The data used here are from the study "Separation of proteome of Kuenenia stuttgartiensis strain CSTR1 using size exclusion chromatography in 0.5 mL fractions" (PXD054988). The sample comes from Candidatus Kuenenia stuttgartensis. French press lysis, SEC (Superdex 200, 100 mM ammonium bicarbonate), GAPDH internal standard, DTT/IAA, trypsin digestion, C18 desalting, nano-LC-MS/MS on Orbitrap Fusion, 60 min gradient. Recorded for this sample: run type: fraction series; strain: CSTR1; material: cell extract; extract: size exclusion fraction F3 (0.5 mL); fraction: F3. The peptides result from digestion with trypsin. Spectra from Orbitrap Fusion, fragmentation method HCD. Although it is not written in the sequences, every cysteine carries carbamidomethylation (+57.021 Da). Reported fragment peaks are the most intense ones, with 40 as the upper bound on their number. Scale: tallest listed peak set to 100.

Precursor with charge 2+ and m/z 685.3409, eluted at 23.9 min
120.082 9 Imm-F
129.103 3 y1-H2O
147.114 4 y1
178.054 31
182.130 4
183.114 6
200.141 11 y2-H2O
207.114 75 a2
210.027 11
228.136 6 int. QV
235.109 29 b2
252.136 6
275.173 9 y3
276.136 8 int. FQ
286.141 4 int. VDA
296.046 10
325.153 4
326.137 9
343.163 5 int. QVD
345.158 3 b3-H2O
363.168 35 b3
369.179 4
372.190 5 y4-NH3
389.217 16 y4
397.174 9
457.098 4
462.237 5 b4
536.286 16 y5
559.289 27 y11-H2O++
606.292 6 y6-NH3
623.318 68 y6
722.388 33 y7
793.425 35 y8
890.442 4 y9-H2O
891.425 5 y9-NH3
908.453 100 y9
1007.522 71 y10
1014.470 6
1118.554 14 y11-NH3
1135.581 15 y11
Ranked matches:
- SFQVDAVSFNGAK [99%]
Chemical formula: C61H92N16O20 | Calculated monoisotopic mass: 1368.6674 Da | Precursor error: -0.1 ppm | Explained intensity: 86% | Bonds covered: 10 of 12 | From protein: 3-oxoacyl-[acyl-carrier-protein] reductase (fabG, Q1Q325) | Location: 59-71 | Neutral mass: 1368.667 Da | Order not fixed by the main ion series: S1-F2, G11-A12